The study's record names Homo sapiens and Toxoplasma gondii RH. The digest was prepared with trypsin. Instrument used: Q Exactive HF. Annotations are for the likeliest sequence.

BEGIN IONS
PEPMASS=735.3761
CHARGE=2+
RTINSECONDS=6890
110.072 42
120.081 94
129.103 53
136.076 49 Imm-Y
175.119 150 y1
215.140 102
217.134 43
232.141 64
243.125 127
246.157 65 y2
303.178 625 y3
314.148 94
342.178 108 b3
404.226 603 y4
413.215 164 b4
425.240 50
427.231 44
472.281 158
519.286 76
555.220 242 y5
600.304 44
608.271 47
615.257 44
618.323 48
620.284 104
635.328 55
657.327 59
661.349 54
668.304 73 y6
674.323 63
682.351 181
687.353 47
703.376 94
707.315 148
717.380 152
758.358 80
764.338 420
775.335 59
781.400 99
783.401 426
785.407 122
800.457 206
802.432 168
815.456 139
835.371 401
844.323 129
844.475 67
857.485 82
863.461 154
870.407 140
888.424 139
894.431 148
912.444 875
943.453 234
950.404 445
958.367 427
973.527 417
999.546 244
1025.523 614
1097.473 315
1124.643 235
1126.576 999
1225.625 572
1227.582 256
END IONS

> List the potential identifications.
1) VNQAIYLIC[+47.9847]TGAR - 90%

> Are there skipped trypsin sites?
No missed cleavages.

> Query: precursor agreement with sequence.
The expected m/z is 735.3745, making the error +2.2 ppm.